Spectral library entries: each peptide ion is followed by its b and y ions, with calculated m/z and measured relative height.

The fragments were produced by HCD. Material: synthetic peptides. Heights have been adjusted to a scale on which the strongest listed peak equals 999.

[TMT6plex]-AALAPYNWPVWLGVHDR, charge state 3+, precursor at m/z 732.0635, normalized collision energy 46
175.119 290 y1+
290.146 40 y2+
301.207 200 b1+
372.244 569 b2+
427.205 60 y3+
485.328 839 b3+
526.273 20 y4+
556.366 999 b4+
583.295 150 y5+
653.418 40 b5+
696.379 100 y6+
816.482 70 b6+
882.458 110 y7+
930.525 90 b7+
981.526 40 y8+
1078.579 130 y9+

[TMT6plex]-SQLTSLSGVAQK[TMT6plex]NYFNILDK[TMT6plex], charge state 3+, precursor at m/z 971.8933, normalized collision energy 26
376.276 799 y1+
968.549 200 b14++
1028.086 200 y14++
1155.646 200 b17++
1178.667 200 y17++
1269.702 999 b19++

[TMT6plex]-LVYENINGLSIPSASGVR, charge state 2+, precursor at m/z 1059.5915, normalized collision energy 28
175.119 200 y1+
331.209 60 y3+
343.254 769 b1+
418.241 110 y4+
442.323 889 b2+
489.278 40 y5+
576.310 30 y6+
605.386 310 b3+
673.363 999 y7+
734.429 380 b4+
786.447 110 y8+
848.472 270 b5+
873.479 280 y9+
961.556 310 b6+
986.563 80 y10+
1043.584 200 y11+
1075.599 140 b7+
1132.620 70 b8+
1157.627 310 y12+
1245.704 170 b9+
1270.711 110 y13+
1332.736 150 b10+
1384.754 180 y14+
1445.820 200 b11+
1513.797 110 y15+
1676.860 180 y16+
1775.929 90 y17+

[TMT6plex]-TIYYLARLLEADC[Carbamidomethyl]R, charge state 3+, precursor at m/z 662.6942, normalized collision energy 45
175.119 210 y1+
331.218 180 b1+
335.150 999 y2+
444.302 220 b2+
450.177 20 y3+
521.214 60 y4+
555.829 40 b7++
607.365 340 b3+
612.371 10 b8++
668.913 20 b9++
733.434 30 b10++
763.340 50 y6+
770.429 220 b4+
826.466 40 b12++
876.424 70 y7+
883.513 100 b5+
906.482 20 b13++
954.550 40 b6+

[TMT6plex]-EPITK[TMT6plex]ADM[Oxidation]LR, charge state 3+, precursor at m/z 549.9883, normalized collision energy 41
175.119 679 y1+
288.203 110 y2+
359.213 809 b1+
435.238 60 y3+
456.266 130 b2+
514.331 200 b5++
549.850 140 b6++
569.350 100 b3+
607.363 999 b7++
645.376 160 y9++
670.397 70 b4+
680.881 50 b8++
737.423 40 b9++

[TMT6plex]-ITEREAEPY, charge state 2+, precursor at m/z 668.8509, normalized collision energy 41
182.081 150 y1+
279.134 999 y2+
343.254 280 b1+
365.226 150 b4++
429.748 210 b5++
444.302 150 b2+
465.266 140 b6++
529.788 410 b7++
573.345 330 b3+
578.314 90 b8++
764.357 190 y6+
893.400 60 y7+
929.525 60 b6+
994.448 340 y8+
1058.568 110 b7+

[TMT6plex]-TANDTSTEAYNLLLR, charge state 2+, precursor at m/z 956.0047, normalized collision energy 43
175.119 999 y1+
288.203 150 y2+
331.218 619 b1+
401.287 120 y3+
402.255 290 b2+
514.371 120 y4+
516.298 150 b3+
628.414 90 y5+
631.325 709 b4+
732.373 240 b5+
819.405 220 b6+
862.515 290 y7+
920.452 110 b7+
991.557 70 y8+
1049.495 290 b8+
1120.532 290 b9+
1179.637 100 y10+
1280.684 270 y11+
1283.595 60 b10+
1395.711 50 y12+
1397.638 70 b11+
1510.722 30 b12+
1580.792 30 y14+

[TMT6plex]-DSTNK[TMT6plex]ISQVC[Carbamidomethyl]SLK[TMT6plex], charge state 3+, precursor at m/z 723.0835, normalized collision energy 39
345.197 999 b1+
376.276 939 y1+
432.229 240 b2+
489.360 350 y2+
502.792 360 b5++
533.277 150 b3+
559.335 170 b6++
576.392 260 y3+
602.851 220 b7++
647.320 380 b4+
666.880 230 b8++
716.414 80 b9++
736.422 410 y4+
835.491 190 y5+
963.549 140 y6+
1004.578 150 b5+
1050.582 240 y7+
1117.662 60 b6+
1163.666 70 y8+

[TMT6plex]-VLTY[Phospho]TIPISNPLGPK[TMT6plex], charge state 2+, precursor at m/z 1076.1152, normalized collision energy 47
329.239 999 b1+
376.276 260 y1+
442.323 559 b2+
473.328 420 y2+
530.350 450 y3+
543.370 360 b3+
643.434 60 y4+
740.487 170 y5+
786.400 150 b4+
854.530 10 y6+
887.448 130 b5+
1000.532 30 b6+
1151.699 10 y9+

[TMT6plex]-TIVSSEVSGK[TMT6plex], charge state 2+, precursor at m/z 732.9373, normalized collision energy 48
331.218 999 b1+
376.276 140 y1+
433.297 170 y2+
444.302 529 b2+
520.329 260 y3+
543.370 240 b3+
619.398 110 y4+
630.402 140 b4+
717.434 100 b5+
748.440 30 y5+
835.472 40 y6+
846.477 140 b6+
922.504 70 y7+
945.545 30 b7+
1021.573 30 y8+